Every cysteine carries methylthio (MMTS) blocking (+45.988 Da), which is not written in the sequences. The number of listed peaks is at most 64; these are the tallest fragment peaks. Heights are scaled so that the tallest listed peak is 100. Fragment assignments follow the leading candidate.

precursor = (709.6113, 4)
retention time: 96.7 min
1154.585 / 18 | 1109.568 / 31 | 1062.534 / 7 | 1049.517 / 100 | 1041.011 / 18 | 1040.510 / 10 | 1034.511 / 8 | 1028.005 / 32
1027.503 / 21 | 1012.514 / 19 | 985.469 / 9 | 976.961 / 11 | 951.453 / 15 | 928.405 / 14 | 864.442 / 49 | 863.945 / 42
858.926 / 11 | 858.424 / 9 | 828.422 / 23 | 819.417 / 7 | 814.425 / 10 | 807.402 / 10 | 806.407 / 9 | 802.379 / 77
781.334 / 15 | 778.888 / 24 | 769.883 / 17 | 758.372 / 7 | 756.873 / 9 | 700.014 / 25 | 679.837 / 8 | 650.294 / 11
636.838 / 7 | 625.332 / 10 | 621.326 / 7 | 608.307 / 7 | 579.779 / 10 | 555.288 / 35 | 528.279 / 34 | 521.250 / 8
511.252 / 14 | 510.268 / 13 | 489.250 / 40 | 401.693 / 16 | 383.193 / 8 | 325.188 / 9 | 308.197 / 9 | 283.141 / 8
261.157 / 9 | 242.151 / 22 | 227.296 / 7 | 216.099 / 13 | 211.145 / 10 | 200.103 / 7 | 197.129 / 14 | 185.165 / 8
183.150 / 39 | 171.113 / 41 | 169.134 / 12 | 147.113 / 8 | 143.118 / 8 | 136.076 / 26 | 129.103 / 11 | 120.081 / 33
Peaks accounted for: none made
Candidate sequences: unidentified
Observed mass: 2834.416 Da

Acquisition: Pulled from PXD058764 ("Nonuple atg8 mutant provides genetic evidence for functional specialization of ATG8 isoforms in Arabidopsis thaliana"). Taxon: Arabidopsis thaliana. Sample conditions: strain: Col-0; material: seedlings, 7-day-old; extract: streptavidin pull-down of biotinylated proteins, on-bead trypsin digest. Proteolytic enzyme: trypsin. Instrument = Orbitrap Exploris 480; fragmentation = HCD.